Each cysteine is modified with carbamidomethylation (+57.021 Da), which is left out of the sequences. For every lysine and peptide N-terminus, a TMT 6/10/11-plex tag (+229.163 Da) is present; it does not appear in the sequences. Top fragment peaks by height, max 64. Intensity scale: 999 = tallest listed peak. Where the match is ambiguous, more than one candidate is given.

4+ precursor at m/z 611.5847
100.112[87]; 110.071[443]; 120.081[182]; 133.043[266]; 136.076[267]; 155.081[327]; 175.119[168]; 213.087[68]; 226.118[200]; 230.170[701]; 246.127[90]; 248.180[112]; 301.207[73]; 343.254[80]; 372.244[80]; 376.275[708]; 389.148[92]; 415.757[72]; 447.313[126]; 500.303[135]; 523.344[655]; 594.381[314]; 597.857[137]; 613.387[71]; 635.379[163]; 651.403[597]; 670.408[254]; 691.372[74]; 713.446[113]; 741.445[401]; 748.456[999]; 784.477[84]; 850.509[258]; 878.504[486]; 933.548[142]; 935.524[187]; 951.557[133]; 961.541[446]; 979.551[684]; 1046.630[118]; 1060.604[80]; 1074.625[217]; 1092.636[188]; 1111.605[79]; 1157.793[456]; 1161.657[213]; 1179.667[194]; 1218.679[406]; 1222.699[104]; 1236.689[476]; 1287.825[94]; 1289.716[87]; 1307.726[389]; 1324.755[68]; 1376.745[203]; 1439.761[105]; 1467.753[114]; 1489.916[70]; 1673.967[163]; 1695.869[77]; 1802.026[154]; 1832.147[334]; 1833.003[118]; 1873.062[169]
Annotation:
376.28	y1 +K
523.34	y2 +F
594.38	y3 +A
651.40	y4 +G
748.46	y5 +P
301.21	b1 +A
372.24	b2 +A
500.30	b3 +Q
613.39	b4 +I
670.41	b5 +G
741.45	b6 +A
878.50	b7 +H
979.55	b8 +T
1092.64	b9 +L
1179.67	b10 +S
1236.69	b11 +G
1307.73	b12 +A
1467.75	b13 +C
1695.87	b15 +LD
961.54	b8-H2O
1074.63	b9-H2O
1161.66	b10-H2O
1218.68	b11-H2O
1289.72	b12-H2O
713.45	a6
850.51	a7
951.56	a8
1439.76	a13
155.08	internal PG
213.09	internal DP
226.12	internal PGA
389.15	internal CLD
110.07	imm(H)
120.08	imm(F)
133.04	imm(C(cam))
230.17	cleaved tag
Top hit: AAQIGAHTLSGACLDPGAFK [0.99]
Molecular formula: C102[13C]8H177N27[15N]2O31S | Error: +0.1 ppm | Matched intensity: 74% | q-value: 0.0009 | Taxon: Homo sapiens | Measured neutral mass: 2442.310 Da | Residues whose order the peaks leave open: L14-D15

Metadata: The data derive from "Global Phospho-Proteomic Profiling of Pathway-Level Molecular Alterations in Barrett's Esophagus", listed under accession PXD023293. The origin of the sample is Homo sapiens. Sample details: material: esophageal biopsy; multiplexed: Barrett's esophagus, paired adjacent normal and non-Barrett's control biopsies. Cleavage enzyme: trypsin. Instrument = Q Exactive HF-X. Peaks come from MaxQuant's processed lists, in which most multiply charged fragments are given as 1+.